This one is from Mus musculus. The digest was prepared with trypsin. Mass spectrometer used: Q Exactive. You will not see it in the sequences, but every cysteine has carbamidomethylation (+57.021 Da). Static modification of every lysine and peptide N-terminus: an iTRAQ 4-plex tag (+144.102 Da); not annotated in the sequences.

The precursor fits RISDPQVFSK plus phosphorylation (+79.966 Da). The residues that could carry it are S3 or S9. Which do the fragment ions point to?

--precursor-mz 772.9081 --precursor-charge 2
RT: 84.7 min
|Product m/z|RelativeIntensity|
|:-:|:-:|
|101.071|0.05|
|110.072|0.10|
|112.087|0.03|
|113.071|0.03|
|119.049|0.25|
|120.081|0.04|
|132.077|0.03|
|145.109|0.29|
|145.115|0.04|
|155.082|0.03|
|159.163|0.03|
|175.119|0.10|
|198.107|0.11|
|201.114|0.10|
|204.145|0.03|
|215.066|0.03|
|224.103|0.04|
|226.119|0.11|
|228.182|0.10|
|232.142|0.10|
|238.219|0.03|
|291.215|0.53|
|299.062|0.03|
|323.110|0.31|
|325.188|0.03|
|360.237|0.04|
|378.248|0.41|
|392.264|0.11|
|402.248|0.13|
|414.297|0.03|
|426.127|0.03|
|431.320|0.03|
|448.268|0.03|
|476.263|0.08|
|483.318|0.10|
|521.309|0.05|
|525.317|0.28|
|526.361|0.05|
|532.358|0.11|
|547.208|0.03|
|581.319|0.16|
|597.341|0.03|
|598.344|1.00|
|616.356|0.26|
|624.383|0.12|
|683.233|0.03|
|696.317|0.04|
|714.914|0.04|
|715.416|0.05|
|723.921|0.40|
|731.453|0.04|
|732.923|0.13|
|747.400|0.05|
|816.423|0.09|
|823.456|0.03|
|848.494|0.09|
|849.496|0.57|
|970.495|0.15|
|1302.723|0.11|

S3, not S9, is consistent with y2 at 378.248, y3 at 525.317 and y6 at 849.496. The position is S3, as in RIS(ph)DPQVFSK.

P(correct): 99%
Annotated peaks: 291.22 is y1, 378.25 is y2, 525.32 is y3, 624.38 is y4, 849.50 is y6, 414.30 is b2, 696.32 is b4, 360.24 is y2-H2O, 483.32 is b3-H3PO4, 598.34 is b4-H3PO4, 823.46 is b6-H3PO4, 723.92 is precursor-H3PO4++, 226.12 is internal PQ, 325.19 is internal PQV, 101.07 is imm Q, 112.09 is imm R-NH3, 120.08 is imm F, 145.11 is intact tag